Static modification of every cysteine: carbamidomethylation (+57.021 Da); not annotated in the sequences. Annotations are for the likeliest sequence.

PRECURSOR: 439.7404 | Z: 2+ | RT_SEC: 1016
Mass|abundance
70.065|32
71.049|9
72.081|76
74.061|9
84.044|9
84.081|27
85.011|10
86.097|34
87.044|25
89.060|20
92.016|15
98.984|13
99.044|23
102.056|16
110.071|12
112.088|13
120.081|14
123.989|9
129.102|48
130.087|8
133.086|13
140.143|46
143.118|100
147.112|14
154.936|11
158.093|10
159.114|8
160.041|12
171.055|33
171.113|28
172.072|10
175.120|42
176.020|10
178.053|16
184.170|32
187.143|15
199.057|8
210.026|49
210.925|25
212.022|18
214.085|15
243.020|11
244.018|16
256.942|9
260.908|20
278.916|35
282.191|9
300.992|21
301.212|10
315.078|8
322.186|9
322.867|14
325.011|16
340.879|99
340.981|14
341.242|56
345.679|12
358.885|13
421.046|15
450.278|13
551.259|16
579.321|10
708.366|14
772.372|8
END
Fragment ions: y1 +R (175.120); y2 +F (322.186); y3 +K (450.278); y4 +E (579.321); y5 +E (708.366); b2 +AV (171.113); y1-NH3 (158.093); y5-H2O++ (345.679); a2 (143.118); imm V (72.081); imm E-H2O (84.044); imm K-NH3 (84.081); imm E (102.056); imm R-NH3 (112.088); imm F (120.081)
Call: AVEEKFR
Est. probability: 0.95
Next best: none found
Formula: C39H63N11O12
Calculated monoisotopic mass: 877.4658 Da
Error: +0.5 ppm
Matched intensity: 28%
Bonds covered: 5 of 6
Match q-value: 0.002
Protein match: Spectrin beta chain (Sptbn2, Q68FG2)
Residues: 1465-1471
Organism: Mus musculus
Precursor neutral mass: 877.466 Da

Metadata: Taxon: Mus musculus. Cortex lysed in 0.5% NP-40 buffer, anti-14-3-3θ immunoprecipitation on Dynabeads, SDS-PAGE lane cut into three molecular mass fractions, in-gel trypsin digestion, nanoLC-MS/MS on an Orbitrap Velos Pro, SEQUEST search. Proteolysis was carried out with trypsin. The peptide ions were fragmented by HCD; the mass spectrometer was LTQ Orbitrap Velos.